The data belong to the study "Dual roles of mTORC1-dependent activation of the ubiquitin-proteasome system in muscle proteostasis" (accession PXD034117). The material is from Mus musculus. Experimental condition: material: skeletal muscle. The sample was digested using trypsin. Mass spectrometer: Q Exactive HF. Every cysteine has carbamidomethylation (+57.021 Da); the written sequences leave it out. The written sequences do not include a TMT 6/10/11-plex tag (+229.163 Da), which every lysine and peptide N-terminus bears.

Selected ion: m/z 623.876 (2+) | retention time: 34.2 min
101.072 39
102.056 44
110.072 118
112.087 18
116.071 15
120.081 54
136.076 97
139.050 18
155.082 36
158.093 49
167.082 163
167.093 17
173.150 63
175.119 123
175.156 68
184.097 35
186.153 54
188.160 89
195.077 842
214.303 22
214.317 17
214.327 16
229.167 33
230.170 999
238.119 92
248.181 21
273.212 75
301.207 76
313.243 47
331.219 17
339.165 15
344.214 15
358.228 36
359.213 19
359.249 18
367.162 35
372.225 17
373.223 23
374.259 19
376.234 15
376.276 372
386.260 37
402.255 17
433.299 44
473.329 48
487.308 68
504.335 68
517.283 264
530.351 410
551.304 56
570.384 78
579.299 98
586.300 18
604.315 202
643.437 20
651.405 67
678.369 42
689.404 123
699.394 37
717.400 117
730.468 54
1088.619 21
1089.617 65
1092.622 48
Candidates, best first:
  ATDSLPGK: 99%
Mods: only the fixed ones
Explained intensity: 48%
Protein match: MAP kinase-interacting serine/threonine-protein kinase 1 (Mknk1, O08605)
Protein positions: 36-43
Neutral mass: 1245.737 Da
Residues the ladder does not order: none
Identified fragments: 230.170: intact tag, 273.212: a(1), 301.207: b(1), 359.249: y(1)-NH3, 374.259: a(2), 376.276: y(1), 402.255: b(2), 433.299: y(2), 517.283: b(3), 530.351: y(3), 586.300: b(4)-H2O, 604.315: b(4), 643.437: y(4), 689.404: a(5), 699.394: b(5)-H2O, 717.400: b(5), 730.468: y(5)